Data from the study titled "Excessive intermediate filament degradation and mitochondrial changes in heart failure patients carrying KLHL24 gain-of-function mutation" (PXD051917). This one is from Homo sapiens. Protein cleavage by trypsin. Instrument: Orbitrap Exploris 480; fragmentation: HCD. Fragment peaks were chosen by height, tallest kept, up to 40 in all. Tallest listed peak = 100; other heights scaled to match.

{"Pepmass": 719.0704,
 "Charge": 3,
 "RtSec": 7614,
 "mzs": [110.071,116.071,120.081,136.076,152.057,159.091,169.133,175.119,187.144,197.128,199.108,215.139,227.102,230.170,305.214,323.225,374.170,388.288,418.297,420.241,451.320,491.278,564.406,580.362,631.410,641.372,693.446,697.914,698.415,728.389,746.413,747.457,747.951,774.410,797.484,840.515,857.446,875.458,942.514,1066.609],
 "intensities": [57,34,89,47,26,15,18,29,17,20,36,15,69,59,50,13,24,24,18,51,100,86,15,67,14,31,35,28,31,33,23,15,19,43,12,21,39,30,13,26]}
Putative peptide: [TMTpro]-DAPWTLTPEFLEK[TMTpro] 99%
Modified residues: a TMTpro tag on the N-terminus and a TMTpro tag on K13 | Formula: C89[13C]14H157N17[15N]4O28 | Precursor error: +1.7 ppm | Bond coverage: 9 of 12 | Species: Homo sapiens | Measured neutral mass: 2154.189 Da | Residues the ladder does not order: P3-W4, L6-T7, P8-E9
Annotation:
- y1 +K[TMTpro], 451.32
- y2 +E, 580.36
- y3 +L, 693.45
- y4 +F, 840.52
- y6 +PE, 1066.61
- b1 +[TMTpro]-D, 420.24
- b2 +A, 491.28
- b4 +PW, 774.41
- b5 +T, 875.46
- b5-H2O, 857.45
- a4, 746.41
- internal-TL-CO, 187.14
- internal-TL-H2O, 197.13
- internal-TP, 199.11
- internal-TL, 215.14
- internal-PE, 227.10
- internal-PEF, 374.17
- immonium F, 120.08
- immonium W, 159.09
- tag ion, 305.21